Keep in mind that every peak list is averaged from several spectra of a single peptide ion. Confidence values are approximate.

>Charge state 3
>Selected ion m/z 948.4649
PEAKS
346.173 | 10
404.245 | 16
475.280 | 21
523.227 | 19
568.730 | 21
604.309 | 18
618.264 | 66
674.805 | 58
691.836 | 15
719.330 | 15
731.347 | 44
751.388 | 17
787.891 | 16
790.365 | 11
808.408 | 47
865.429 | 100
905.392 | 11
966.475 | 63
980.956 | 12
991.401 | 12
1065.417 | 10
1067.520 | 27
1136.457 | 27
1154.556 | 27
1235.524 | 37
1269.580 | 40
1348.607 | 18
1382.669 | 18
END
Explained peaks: 404.245 = y4 | 475.280 = y5 | 751.388 = y7 | 808.408 = y8 | 865.429 = y9 | 966.475 = y10 | 1067.520 = y11 | 1154.556 = y12 | 1269.580 = y13 | 1382.669 = y14 | 691.836 = y14^2 | 346.173 = b3 | 719.330 = b7 | 790.365 = b8 | 905.392 = b9 | 1065.417 = b10 | 1136.457 = b11 | 1235.524 = b12 | 1348.607 = b13
Interpretation: MITGTSQADC[Carbamidomethyl]AVLIIDSTTGGFEAGISK
Confidence in the match: 0.99
Competing matches: none found
Modified residues: carbamidomethylation on C10
Calculated monoisotopic mass: 2842.3729 Da
Bond coverage: 18 of 27
Species: Zea mays
Stretches of unproven order: M1-T3, G4-Q7, F22-E23, G25-K28

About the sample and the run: The analysed material came from Zea mays. The experiment used CID for fragmentation.